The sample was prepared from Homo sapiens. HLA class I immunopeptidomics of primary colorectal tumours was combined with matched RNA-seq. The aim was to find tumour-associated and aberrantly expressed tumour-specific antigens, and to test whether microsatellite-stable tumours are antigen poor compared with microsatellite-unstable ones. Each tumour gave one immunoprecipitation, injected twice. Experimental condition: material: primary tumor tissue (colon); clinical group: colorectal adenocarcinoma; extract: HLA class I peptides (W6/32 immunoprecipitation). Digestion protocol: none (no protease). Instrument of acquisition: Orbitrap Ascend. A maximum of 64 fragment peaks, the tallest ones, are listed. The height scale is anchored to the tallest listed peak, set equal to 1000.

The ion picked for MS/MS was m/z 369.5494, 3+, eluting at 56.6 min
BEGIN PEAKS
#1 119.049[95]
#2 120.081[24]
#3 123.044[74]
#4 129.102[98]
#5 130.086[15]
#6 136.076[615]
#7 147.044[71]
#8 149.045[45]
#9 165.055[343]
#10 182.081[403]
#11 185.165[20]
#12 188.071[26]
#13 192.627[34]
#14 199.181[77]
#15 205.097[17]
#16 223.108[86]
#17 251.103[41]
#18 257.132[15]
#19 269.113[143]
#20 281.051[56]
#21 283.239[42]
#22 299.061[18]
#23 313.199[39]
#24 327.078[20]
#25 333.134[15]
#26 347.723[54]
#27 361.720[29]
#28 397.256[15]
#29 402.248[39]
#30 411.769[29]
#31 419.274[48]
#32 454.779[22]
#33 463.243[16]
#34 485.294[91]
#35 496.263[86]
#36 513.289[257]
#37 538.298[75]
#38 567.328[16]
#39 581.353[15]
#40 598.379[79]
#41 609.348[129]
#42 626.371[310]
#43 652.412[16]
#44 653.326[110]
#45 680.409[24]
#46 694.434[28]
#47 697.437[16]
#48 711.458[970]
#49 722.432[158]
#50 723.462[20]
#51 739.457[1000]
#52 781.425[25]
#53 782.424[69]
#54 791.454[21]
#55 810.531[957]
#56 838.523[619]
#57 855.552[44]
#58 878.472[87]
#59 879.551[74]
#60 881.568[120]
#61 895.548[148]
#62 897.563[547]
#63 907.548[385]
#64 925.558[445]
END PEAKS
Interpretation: RARELLVSY [near certain, 99%]
Molecular formula: C49H83N15O14
Calculated mass: 1105.6244 Da
Error: +1.8 ppm
Explained intensity: 76%
Backbone bonds with an ion: 6 of 8
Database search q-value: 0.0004
Neutral mass: 1105.626 Da
Explained peaks: imm. Y (136.076), y1 (182.081), b3++ (192.627), y2-H2O (251.103), y2 (269.113), b6-NH3++ (361.720), a4 (485.294), b4-NH3 (496.263), b4 (513.289), a5 (598.379), b5-NH3 (609.348), b5 (626.371), a6 (711.458), b6-NH3 (722.432), b6 (739.457), a7 (810.531), b7 (838.523), a8 (897.563), b8-H2O (907.548), b8 (925.558)